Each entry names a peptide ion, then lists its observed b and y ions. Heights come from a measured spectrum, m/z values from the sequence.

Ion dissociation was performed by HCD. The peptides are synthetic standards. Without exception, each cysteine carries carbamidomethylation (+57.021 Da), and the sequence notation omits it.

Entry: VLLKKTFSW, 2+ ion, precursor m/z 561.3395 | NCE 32
-----
m/z 205.097 intensiteit 44 <y1>
m/z 213.160 intensiteit 84 <b2>
m/z 292.129 intensiteit 47 <y2>
m/z 326.244 intensiteit 7 <b3>
m/z 398.721 intensiteit 7 <y6²⁺>
m/z 439.198 intensiteit 3 <y3>
m/z 454.339 intensiteit 2 <b4>
m/z 455.263 intensiteit 56 <y7²⁺>
m/z 459.295 intensiteit 4 <b8²⁺>
m/z 511.805 intensiteit 74 <y8²⁺>
m/z 540.245 intensiteit 4 <y4>
m/z 582.434 intensiteit 5 <b5>
m/z 668.340 intensiteit 43 <y5>
m/z 683.481 intensiteit 7 <b6>
m/z 796.435 intensiteit 70 <y6>
m/z 830.550 intensiteit 9 <b7>
m/z 909.519 intensiteit 100 <y7>
m/z 917.582 intensiteit 12 <b8>
m/z 1022.603 intensiteit 11 <y8>
-----

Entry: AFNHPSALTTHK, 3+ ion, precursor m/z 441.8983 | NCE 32
-----
m/z 147.113 intensiteit 12 <y1>
m/z 219.113 intensiteit 10 <b2>
m/z 243.637 intensiteit 3 <y4²⁺>
m/z 284.172 intensiteit 36 <y2>
m/z 300.179 intensiteit 2 <y5²⁺>
m/z 385.219 intensiteit 21 <y3>
m/z 427.740 intensiteit 12 <y8²⁺>
m/z 470.215 intensiteit 11 <b4>
m/z 486.267 intensiteit 39 <y4>
m/z 496.270 intensiteit 13 <y9²⁺>
m/z 553.291 intensiteit 17 <y10²⁺>
m/z 599.351 intensiteit 14 <y5>
m/z 626.825 intensiteit 10 <y11²⁺>
m/z 654.299 intensiteit 8 <b6>
m/z 670.388 intensiteit 11 <y6>
m/z 725.337 intensiteit 14 <b7>
m/z 757.420 intensiteit 18 <y7>
m/z 838.421 intensiteit 2 <b8>
m/z 854.473 intensiteit 100 <y8>
m/z 991.532 intensiteit 2 <y9>
-----

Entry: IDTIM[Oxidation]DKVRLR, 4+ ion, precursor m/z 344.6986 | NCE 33
-----
m/z 175.119 intensiteit 23 <y1>
m/z 229.118 intensiteit 4 <b2>
m/z 272.190 intensiteit 6 <y4²⁺>
m/z 288.203 intensiteit 7 <y2>
m/z 311.848 intensiteit 1 <y7³⁺>
m/z 336.237 intensiteit 100 <y5²⁺>
m/z 349.543 intensiteit 7 <y8³⁺>
m/z 383.225 intensiteit 3 <y9³⁺>
m/z 393.751 intensiteit 36 <y6²⁺>
m/z 444.304 intensiteit 3 <y3>
m/z 467.269 intensiteit 53 <y7²⁺>
m/z 523.811 intensiteit 19 <y8²⁺>
m/z 543.373 intensiteit 3 <y4>
-----